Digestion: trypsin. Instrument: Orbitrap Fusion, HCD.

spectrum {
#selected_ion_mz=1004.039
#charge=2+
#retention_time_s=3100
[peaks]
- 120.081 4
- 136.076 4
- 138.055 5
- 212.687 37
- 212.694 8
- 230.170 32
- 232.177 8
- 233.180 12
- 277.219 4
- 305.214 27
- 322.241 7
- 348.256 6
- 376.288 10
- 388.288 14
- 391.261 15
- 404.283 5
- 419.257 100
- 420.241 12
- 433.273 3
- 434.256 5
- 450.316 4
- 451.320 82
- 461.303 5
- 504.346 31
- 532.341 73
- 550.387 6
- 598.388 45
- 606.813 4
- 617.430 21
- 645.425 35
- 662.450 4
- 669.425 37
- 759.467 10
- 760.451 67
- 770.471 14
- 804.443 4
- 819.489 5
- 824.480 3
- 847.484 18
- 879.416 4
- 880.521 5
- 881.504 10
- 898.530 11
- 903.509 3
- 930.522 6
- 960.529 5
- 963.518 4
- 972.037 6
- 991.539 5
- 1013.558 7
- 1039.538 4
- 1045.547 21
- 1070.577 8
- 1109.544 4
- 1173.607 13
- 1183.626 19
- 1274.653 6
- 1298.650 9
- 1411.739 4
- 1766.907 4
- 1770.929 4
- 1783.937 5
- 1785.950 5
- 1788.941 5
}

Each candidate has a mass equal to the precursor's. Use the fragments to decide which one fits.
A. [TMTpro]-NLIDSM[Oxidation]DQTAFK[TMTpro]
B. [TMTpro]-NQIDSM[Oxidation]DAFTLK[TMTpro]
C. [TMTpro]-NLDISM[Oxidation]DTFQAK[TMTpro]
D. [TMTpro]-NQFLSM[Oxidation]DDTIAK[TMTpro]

Option A, [TMTpro]-NLIDSM[Oxidation]DQTAFK[TMTpro].

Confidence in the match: 0.99
Fragment matches:
b1 419.257
y1 451.320
b2 532.341
b4 760.451
y2 598.388
y3 669.425
b3 645.425
a2 504.346
tag ion 305.214
a3 617.430
b7-CH4SO 1045.547
y8-CH4SO 1183.626
b5 847.484
a1 391.261
y4 770.471
b8-CH4SO 1173.607
y5 898.530
y5-NH3 881.504
y9-CH4SO 1298.650
y6 1013.558
precursor-CH4SO++ 972.037
b6-CH4SO 930.522
b9-CH4SO 1274.653
y5-H2O 880.521
a5 819.489
b7 1109.544
F immonium 120.081
y10-CH4SO 1411.739